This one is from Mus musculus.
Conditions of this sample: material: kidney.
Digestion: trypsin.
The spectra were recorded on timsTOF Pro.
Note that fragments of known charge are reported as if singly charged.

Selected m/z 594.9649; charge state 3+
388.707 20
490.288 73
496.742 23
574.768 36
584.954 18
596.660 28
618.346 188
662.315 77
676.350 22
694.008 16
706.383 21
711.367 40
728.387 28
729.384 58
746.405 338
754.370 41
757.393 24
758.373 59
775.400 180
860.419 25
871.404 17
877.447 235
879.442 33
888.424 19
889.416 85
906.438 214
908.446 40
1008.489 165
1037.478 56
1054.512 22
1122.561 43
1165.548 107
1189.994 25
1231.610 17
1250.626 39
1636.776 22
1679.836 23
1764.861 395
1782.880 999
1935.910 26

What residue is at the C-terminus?
K, lysine.

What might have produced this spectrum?
QKEFELMMQQK[hydroxyisobutyryl]EK
Confidence in the match: probable

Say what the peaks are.
y3 490.288, y4 618.346, b5 662.315, y5-NH3 729.384, y5 746.405, b11++ 754.370, b6-H2O 757.393, b6-NH3 758.373, b6 775.400, y6-NH3 860.419, y6 877.447, b7-H2O 888.424, b7-NH3 889.416, b7 906.438, y7 1008.489, b8 1037.478, b9 1165.548, b12 1636.776, p 1782.880

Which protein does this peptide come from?
Guanylate-binding protein 2 (Gbp2, Q9Z0E6), residues 508 to 520.

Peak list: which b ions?
b5, b6, b7, b8, b9, b11 and b12.